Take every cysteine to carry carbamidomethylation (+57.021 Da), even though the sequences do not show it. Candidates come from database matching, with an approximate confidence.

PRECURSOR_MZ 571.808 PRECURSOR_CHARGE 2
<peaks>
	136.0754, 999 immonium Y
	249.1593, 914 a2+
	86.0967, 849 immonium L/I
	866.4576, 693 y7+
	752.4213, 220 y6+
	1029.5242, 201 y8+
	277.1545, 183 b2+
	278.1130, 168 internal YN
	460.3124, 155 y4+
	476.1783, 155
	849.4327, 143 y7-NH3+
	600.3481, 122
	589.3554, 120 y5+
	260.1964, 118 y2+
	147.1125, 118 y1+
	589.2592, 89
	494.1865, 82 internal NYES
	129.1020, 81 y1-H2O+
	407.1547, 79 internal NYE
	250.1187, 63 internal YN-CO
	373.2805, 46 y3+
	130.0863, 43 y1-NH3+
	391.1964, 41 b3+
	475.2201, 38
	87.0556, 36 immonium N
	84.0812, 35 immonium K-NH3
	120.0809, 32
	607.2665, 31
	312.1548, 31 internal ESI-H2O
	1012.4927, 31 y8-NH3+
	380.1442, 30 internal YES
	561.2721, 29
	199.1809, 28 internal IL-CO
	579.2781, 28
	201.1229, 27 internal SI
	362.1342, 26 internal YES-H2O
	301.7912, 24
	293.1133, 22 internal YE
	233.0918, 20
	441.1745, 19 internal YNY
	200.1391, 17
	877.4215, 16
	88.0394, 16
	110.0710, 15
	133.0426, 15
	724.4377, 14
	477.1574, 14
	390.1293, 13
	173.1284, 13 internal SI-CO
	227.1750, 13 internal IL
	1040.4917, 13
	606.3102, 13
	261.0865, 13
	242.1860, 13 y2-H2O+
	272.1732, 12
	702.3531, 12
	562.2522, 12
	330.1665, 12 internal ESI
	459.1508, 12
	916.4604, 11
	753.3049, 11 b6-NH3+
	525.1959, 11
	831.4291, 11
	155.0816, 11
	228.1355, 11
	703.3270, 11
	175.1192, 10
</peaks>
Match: LYNYESILK
Estimated probability: 99%
Modified residues: none | Calculated monoisotopic mass: 1141.6019 Da | Intensity explained: 87% | Backbone bonds with an ion: 8 of 8 | Source protein: Replication termination factor 2 (SMACR_03321, A0A8S9A4M8) | Location: 62-70 | Taxon: Sordaria macrospora | Stretches of unproven order: none

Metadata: Biological source: Sordaria macrospora. Recorded for this sample: strain: R19027 (wild type); genotype: wild type; genome: PRJNA391581; material: mycelium; time: 7 days; medium: BMM liquid medium; method: trypsin digestion, pH 8. Digestion: trypsin.